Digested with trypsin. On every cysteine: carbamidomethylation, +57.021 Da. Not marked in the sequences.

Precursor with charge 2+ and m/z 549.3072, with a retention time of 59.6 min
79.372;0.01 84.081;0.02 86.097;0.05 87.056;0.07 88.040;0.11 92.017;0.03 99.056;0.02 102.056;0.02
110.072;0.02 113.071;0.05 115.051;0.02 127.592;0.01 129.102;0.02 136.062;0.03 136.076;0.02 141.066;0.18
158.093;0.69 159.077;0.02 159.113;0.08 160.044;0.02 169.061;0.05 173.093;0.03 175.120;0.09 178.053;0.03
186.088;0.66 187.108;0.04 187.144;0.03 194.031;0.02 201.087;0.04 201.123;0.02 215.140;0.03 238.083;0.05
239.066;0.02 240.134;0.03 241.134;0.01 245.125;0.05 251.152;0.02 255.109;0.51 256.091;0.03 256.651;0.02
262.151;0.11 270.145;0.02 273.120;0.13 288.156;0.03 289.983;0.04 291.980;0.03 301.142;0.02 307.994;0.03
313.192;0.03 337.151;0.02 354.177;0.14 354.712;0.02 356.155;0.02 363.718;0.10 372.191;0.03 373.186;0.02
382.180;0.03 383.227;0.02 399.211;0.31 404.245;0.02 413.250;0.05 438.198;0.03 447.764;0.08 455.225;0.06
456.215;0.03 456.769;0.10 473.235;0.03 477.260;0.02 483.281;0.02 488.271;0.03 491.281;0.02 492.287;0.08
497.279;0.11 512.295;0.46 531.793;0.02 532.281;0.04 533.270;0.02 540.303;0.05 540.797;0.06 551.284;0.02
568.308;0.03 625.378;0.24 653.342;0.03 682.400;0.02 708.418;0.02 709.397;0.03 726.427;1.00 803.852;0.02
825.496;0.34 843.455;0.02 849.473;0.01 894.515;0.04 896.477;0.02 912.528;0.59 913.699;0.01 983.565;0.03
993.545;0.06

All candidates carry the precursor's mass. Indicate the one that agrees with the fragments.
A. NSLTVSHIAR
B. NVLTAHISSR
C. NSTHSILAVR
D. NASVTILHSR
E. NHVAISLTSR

Answer: D

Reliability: 99%
Fragment annotation:
86.097  Imm-L/I
87.056  a1
110.072  Imm-H
141.066  AS-H2O internal
158.093  a2
159.077  AS internal
159.113  SV-CO internal
169.061  b2-NH3
175.120  y1
186.088  b2
187.108  SV internal
187.144  TI-CO internal
201.123  VT internal
215.140  TI internal
245.125  a3
251.152  LH internal
255.109  b3-H2O
256.091  b3-NH3
262.151  y2
270.145  SVT-H2O internal
273.120  b3
288.156  SVT internal
313.192  y5 2+
354.177  b4-H2O
354.712  y6-H2O 2+
363.718  y6 2+
372.191  b4
382.180  y3-NH3
399.211  y3
404.245  y7-H2O 2+
413.250  y7 2+
447.764  y8-H2O 2+
455.225  b5-H2O
456.215  b5-NH3
456.769  y8 2+
473.235  b5
483.281  y9-H2O 2+
492.287  y9 2+
512.295  y4
540.303  precursor-H2O 2+
540.797  precursor-NH3 2+
568.308  b6-H2O
625.378  y5
708.418  y6-H2O
709.397  y6-NH3
726.427  y6
825.496  y7
894.515  y8-H2O
912.528  y8
983.565  y9